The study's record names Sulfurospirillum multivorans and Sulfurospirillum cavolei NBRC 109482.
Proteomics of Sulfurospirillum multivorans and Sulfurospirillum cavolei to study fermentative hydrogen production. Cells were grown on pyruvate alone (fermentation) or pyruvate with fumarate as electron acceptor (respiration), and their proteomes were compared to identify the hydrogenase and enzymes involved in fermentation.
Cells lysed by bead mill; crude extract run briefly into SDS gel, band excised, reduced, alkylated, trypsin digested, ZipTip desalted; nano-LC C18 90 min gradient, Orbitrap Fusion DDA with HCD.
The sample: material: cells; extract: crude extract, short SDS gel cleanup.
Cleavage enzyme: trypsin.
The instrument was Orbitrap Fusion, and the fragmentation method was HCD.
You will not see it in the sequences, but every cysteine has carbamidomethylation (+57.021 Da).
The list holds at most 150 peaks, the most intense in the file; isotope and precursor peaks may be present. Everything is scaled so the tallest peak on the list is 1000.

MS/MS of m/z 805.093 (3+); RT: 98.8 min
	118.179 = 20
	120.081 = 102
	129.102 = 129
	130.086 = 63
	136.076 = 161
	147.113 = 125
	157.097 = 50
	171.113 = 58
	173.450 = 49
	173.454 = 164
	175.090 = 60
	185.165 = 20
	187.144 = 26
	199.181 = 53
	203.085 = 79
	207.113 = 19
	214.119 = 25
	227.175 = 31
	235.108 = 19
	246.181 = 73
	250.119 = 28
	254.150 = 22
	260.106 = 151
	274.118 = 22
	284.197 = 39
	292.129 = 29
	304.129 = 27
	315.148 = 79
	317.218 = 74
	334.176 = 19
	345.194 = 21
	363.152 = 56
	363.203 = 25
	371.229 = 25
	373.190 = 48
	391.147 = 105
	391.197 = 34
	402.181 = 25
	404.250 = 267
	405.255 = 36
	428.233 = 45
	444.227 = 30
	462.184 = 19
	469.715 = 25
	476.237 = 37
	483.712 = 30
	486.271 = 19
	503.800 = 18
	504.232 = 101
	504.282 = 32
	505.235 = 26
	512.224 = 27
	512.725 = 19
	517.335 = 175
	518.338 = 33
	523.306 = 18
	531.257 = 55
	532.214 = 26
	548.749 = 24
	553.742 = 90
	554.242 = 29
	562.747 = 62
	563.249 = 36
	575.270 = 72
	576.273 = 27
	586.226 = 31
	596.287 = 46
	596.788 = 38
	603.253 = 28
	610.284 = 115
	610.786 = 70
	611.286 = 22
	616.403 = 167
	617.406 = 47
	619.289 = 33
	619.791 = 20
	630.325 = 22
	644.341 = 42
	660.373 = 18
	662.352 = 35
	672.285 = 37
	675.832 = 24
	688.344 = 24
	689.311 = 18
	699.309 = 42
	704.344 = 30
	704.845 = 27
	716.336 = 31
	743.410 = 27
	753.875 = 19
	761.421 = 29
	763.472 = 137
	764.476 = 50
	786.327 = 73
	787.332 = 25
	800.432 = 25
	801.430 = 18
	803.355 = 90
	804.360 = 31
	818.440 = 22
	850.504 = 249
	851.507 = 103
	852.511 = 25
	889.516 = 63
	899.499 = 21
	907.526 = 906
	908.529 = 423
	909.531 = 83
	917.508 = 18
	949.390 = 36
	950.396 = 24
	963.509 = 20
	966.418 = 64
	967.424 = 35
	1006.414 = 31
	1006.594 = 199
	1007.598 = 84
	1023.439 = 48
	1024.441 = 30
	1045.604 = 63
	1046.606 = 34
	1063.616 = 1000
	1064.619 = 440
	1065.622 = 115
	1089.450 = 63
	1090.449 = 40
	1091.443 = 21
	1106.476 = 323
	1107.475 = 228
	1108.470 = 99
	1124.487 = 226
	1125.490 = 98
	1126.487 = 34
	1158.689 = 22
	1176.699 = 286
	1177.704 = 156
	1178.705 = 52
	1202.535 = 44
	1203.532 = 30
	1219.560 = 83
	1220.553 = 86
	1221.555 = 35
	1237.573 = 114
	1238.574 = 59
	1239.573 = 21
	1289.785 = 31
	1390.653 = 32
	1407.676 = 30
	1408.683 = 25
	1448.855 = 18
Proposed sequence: MAGMIANNYGTILGVGSFVLSAVK
Estimated probability: 99%
Competing matches: none
PTMs: none | Elemental formula: C108H177N27O31S2 | Calculated monoisotopic mass: 2412.2545 Da | Cleavages seen: 22 of 23 | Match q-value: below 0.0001 | Species: Sulfurospirillum multivorans | Neutral mass: 2412.257 Da | Residues the ladder does not order: M1-A2
What each peak is: 120.081 -> F immonium | 129.102 -> y1-H2O | 130.086 -> y1-NH3 | 136.076 -> Y immonium | 147.113 -> y1 | 157.097 -> internal GV | 171.113 -> internal LG | 175.090 -> a2 | 199.181 -> internal IL-CO | 203.085 -> b2 | 207.113 -> internal SF-CO | 214.119 -> internal GVG | 227.175 -> internal IL | 235.108 -> internal SF | 246.181 -> y2 | 260.106 -> b3 | 274.118 -> internal GSF-H2O | 284.197 -> internal ILG | 292.129 -> internal GSF | 317.218 -> y3 | 334.176 -> internal SFV | 363.152 -> a4 | 371.229 -> internal VLSA | 373.190 -> internal AGMI | 391.147 -> b4 | 391.197 -> internal VGSF | 404.250 -> y4 | 405.255 -> y4 13C | 476.237 -> a5 | 503.800 -> y10²⁺ | 504.232 -> b5 | 505.235 -> b5 13C | 517.335 -> y5 | 518.338 -> y5 13C | 523.306 -> y11-H2O²⁺ | 575.270 -> b6 | 576.273 -> b6 13C | 616.403 -> y6 | 617.406 -> y6 13C | 672.285 -> b7-NH3 | 689.311 -> b7 | 763.472 -> y7 | 764.476 -> y7 13C | 786.327 -> b8-NH3 | 787.332 -> b8-NH3 13C | 803.355 -> b8 | 804.360 -> b8 13C | 850.504 -> y8 | 851.507 -> y8 13C | 852.511 -> y8 13C2 | 889.516 -> y9-H2O | 907.526 -> y9 | 908.529 -> y9 13C | 909.531 -> y9 13C2 | 949.390 -> b9-NH3 | 950.396 -> b9-NH3 13C | 966.418 -> b9 | 967.424 -> b9 13C | 1006.414 -> b10-NH3 | 1006.594 -> y10 | 1007.598 -> y10 13C | 1023.439 -> b10 | 1024.441 -> b10 13C | 1045.604 -> y11-H2O | 1046.606 -> y11-H2O 13C | 1063.616 -> y11 | 1064.619 -> y11 13C | 1065.622 -> y11 13C2 | 1106.476 -> b11-H2O | 1107.475 -> b11-H2O 13C | 1108.470 -> b11-H2O 13C2 | 1124.487 -> b11 | 1125.490 -> b11 13C | 1126.487 -> b11 13C2 | 1158.689 -> y12-H2O | 1176.699 -> y12 | 1177.704 -> y12 13C | 1178.705 -> y12 13C2 | 1219.560 -> b12-H2O | 1220.553 -> b12-NH3 | 1221.555 -> b12-NH3 13C | 1237.573 -> b12 | 1238.574 -> b12 13C | 1239.573 -> b12 13C2 | 1289.785 -> y13 | 1390.653 -> b14-NH3 | 1407.676 -> b14 | 1408.683 -> b14 13C